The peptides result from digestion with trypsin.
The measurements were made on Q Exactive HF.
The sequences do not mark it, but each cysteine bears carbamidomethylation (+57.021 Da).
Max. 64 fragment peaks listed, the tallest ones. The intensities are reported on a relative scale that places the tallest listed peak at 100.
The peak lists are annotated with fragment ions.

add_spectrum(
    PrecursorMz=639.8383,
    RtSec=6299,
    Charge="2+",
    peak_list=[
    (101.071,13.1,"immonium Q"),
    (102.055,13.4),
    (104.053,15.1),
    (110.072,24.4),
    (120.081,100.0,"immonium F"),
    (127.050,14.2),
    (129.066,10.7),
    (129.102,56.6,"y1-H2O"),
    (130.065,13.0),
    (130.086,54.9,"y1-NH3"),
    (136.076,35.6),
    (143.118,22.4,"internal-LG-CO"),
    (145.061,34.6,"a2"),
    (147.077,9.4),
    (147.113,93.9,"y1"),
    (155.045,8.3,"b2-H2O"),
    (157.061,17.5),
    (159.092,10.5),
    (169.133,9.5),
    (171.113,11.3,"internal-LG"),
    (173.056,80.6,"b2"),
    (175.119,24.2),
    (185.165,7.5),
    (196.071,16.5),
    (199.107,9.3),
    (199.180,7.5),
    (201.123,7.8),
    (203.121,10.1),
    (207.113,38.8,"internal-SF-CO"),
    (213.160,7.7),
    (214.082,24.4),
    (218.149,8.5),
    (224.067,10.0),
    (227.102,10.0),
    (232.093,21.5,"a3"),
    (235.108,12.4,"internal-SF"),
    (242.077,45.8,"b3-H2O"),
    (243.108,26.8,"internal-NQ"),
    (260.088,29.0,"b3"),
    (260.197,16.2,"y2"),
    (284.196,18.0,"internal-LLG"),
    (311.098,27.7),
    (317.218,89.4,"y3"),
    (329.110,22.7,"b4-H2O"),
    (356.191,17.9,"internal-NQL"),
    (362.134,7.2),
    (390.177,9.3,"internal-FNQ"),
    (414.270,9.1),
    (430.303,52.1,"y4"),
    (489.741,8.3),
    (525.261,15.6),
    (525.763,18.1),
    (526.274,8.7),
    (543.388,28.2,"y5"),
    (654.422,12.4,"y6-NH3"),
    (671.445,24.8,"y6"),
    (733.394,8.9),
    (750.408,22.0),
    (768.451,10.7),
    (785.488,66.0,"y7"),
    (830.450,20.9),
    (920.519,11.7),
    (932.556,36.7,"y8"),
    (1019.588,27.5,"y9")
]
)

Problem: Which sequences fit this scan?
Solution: DGSSFNQLLGIK
Conf.: 99%

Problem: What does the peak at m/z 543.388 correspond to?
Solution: The peak at m/z 543.388 is assigned to y5, which represents the last 5 residues (LLGIK), charge 1+.

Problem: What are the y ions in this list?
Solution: y1, y2, y3, y4, y5, y6, y7, y8 and y9.

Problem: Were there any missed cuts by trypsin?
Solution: Zero.